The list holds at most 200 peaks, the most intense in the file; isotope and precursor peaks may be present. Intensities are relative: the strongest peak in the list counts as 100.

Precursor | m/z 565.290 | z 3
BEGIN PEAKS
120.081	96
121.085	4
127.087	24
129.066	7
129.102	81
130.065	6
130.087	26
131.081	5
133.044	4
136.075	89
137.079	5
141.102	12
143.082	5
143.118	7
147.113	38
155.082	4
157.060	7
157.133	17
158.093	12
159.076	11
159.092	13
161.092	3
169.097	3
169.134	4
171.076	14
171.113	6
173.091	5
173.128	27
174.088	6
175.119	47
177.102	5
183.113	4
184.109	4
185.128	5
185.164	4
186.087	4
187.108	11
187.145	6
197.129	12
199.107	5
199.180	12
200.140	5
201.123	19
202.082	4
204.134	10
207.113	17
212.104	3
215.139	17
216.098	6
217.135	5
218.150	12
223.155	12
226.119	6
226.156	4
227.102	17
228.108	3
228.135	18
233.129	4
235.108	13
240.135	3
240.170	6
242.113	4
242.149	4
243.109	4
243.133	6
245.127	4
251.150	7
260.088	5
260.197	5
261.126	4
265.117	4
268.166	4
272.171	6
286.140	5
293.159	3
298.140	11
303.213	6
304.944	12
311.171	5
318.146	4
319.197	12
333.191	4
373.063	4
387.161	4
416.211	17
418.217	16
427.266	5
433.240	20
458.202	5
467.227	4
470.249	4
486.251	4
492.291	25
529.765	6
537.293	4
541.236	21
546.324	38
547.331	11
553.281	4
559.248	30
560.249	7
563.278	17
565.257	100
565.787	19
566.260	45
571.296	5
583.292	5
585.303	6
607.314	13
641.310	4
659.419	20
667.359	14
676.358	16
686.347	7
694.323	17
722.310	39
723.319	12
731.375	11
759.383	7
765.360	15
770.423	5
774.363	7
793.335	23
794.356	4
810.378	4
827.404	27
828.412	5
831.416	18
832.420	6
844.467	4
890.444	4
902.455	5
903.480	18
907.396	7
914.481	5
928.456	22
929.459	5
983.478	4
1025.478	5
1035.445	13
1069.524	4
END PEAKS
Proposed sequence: DRDATYANQLLNTAK, very high
Chemical formula: C71H116N22O26
Theoretical neutral mass: 1692.8431 Da
Explained intensity: 30%
Backbone bonds with an ion: 11 of 14
Protein match: Endoglucanase (DPMN_065642, A0A9D3YWV0)
Taxon: Dreissena polymorpha
Observed mass: 1692.848 Da
Peak identities: 129.102: y1-H2O, 130.087: y1-NH3, 136.075: imm Y, 137.079: imm Y 13C, 147.113: y1, 200.140: y2-H2O, 201.123: y2-NH3, 218.150: y2, 319.197: y3, 387.161: b3, 416.211: y4-NH3, 433.240: y4, 458.202: b4, 541.236: b5-H2O, 546.324: y5, 547.331: y5 13C, 559.248: b5, 560.249: b5 13C, 722.310: b6, 723.319: b6 13C, 765.360: b14-H2O²⁺, 907.396: b8, 1035.445: b9

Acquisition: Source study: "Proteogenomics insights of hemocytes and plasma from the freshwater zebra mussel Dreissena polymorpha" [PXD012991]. Sample: Dreissena polymorpha. Proteins were subjected to digestion with trypsin. MS instrument: Q Exactive.